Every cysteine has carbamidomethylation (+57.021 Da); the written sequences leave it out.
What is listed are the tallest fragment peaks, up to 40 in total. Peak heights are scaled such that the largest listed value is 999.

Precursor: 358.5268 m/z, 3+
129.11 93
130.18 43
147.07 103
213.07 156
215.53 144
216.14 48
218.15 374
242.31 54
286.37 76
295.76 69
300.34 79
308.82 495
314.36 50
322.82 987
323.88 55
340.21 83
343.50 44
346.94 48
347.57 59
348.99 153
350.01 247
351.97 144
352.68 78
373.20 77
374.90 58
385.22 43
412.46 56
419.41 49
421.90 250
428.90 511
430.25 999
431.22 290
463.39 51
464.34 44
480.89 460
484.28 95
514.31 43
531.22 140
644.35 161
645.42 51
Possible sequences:
1) LKELCPDAK (confidence 99%)
PTMs: only the fixed ones
Theoretical neutral mass: 1072.5587 Da
Share of listed intensity explained: 62%
Cleavages seen: 6 of 8
Fragment assignments:
129.11	y1-H2O
147.07	y1
215.53	y4^2+
218.15	y2
242.31	b2
295.76	y5^2+
322.82	b5^2+
428.90	b7^2+
430.25	y4
431.22	y4 M+1
480.89	y8^2+
484.28	b4
644.35	b5
645.42	b5 M+1

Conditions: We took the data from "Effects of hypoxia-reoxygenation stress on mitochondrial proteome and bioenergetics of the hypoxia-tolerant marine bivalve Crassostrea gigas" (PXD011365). Sample origin: Magallana gigas. Conditions of this sample: material: gill mitochondria; extract: phosphoprotein-enriched mitochondrial proteins. Peptides were produced with trypsin as the protease. The fragmentation method was CID. Fragments were measured at unit resolution, so match them within 0.5 m/z.